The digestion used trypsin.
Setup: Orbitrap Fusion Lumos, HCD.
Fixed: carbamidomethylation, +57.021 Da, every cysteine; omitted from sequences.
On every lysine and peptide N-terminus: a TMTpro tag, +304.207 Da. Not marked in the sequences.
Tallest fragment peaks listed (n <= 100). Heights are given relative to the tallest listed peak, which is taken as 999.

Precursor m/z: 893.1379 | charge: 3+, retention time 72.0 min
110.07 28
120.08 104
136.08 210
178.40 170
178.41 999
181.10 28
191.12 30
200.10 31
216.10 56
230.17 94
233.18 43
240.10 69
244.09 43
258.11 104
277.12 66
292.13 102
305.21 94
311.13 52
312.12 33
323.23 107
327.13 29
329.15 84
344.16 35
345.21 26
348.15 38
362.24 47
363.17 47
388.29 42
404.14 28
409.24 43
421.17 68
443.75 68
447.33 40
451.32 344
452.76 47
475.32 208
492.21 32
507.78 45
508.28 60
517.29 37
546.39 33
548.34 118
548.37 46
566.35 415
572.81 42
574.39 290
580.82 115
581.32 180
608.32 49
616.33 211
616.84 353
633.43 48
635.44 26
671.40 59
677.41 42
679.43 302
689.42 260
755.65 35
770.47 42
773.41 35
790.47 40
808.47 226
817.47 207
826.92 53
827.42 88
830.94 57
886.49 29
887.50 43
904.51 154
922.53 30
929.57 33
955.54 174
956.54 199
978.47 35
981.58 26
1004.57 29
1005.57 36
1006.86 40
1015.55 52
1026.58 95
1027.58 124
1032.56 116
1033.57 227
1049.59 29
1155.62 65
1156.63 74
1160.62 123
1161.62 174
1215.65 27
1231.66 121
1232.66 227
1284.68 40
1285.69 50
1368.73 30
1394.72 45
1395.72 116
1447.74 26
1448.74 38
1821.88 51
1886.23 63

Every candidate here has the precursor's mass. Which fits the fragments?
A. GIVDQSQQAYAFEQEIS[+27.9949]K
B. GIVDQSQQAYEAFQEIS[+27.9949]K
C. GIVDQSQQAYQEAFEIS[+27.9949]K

GIVDQSQQAYQEAFEIS[+27.9949]K (C).

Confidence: 90%
Annotation:
451.32	y1
566.35	y2
679.43	y3
808.47	y4
955.54	y5
1026.58	y6
1155.62	y7
362.24	b1
475.32	b2
574.39	b3
689.42	b4
817.47	b5
904.51	b6
1032.56	b7
1160.62	b8
1231.66	b9
1394.72	b10
548.34	y2-H2O
790.47	y4-H2O
671.40	b4-H2O
886.49	b6-H2O
447.33	a2
546.39	a3
1004.57	a7
311.13	int(QEA-H2O)
329.15	int(QEA)
344.16	int(QSQ)
348.15	int(EAF)
363.17	int(QAY)
421.17	int(YQE)
492.21	int(AYQE)
120.08	imm F
136.08	imm Y
305.21	whole tag
956.54	y5 13C
1005.57	a7 13C
1156.63	y7 13C
1161.62	b8 13C